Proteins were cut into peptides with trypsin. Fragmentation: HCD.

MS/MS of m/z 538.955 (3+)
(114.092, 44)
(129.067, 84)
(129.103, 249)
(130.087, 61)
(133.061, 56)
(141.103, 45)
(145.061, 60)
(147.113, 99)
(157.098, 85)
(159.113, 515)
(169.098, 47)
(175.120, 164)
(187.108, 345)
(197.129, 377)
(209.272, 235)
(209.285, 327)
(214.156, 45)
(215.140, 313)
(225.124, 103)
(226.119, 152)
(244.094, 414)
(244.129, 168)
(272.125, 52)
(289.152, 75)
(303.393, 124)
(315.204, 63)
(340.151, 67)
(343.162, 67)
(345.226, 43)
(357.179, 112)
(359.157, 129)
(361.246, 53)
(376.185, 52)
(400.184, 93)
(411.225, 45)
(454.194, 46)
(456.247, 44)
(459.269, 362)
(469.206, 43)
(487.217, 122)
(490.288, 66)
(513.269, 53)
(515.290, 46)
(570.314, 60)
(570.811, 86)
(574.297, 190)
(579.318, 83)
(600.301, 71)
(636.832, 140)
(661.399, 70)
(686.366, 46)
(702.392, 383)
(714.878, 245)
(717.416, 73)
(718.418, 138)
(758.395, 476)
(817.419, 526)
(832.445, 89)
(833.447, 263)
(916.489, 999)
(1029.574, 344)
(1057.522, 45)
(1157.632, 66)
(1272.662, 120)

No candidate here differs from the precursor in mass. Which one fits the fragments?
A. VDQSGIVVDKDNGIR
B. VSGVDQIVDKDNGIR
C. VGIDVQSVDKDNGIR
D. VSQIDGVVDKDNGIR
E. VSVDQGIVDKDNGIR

Answer: B, VSGVDQIVDKDNGIR.

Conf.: almost certain
Marked peaks: 129.103 [internal-GV-CO], 145.061 [internal-SG], 157.098 [internal-GV], 159.113 [a2], 169.098 [b2-H2O], 175.120 [y1], 187.108 [b2], 226.119 [b3-H2O], 244.094 [internal-DQ], 244.129 [b3], 272.125 [internal-GVD], 343.162 [internal-VDQ], 345.226 [y3], 357.179 [internal-DQI], 359.157 [internal-DKD], 400.184 [internal-GVDQ], 456.247 [internal-VDQI], 459.269 [y4], 515.290 [y9²⁺], 570.314 [y10-H2O²⁺], 570.811 [y10-NH3²⁺], 574.297 [y5], 579.318 [y10²⁺], 636.832 [y11²⁺], 686.366 [y12²⁺], 702.392 [y6], 714.878 [y13²⁺], 758.395 [y14²⁺], 817.419 [y7], 916.489 [y8], 1029.574 [y9], 1157.632 [y10], 1272.662 [y11]
Probably mixed in: EIDGGLETIK [z=2] - 147.113 [y1], 361.246 [y3], 490.288 [y4], 717.416 [y7], 832.445 [y8]